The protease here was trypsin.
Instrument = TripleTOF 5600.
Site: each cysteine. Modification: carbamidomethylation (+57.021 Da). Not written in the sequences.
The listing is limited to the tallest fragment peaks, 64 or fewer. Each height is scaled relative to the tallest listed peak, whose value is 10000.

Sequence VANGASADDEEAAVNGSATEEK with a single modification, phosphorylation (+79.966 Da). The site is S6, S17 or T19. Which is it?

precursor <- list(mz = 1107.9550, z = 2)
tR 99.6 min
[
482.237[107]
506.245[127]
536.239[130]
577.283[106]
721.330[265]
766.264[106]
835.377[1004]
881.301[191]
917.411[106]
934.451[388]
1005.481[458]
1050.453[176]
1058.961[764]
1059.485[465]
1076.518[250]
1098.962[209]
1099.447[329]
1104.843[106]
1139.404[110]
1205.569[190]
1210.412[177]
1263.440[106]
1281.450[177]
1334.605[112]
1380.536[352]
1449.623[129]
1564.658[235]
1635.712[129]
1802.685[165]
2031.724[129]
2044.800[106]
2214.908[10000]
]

Modification site S6, peptide VANGAS[+79.9663]ADDEEAAVNGSATEEK. Judged by y8 at 835.377, y9 at 934.451 and y10 at 1005.481, the fit is to S6 and not to S17. S6 fits y8 at 835.377, y9 at 934.451 and y10 at 1005.481; the alternative, T19, fails to.

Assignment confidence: 0.99
Peaks accounted for:
2214.908 precursor
835.377 y8
1058.961 precursor-H3PO4^2
1059.485 y11-NH3
1005.481 y10
934.451 y9
1380.536 b14
1099.447 precursor-NH3^2
721.330 y7
1076.518 y11
1564.658 y15
1098.962 precursor-H2O^2
881.301 b9
1205.569 y12
1210.412 b12
1281.450 b13
1802.685 y17
1449.623 y14
1635.712 y16
506.245 y4
1334.605 y13
1139.404 b11
482.237 b6-H3PO4
577.283 y5
766.264 b8
917.411 y9-NH3
1263.440 b13-H2O
2044.800 y20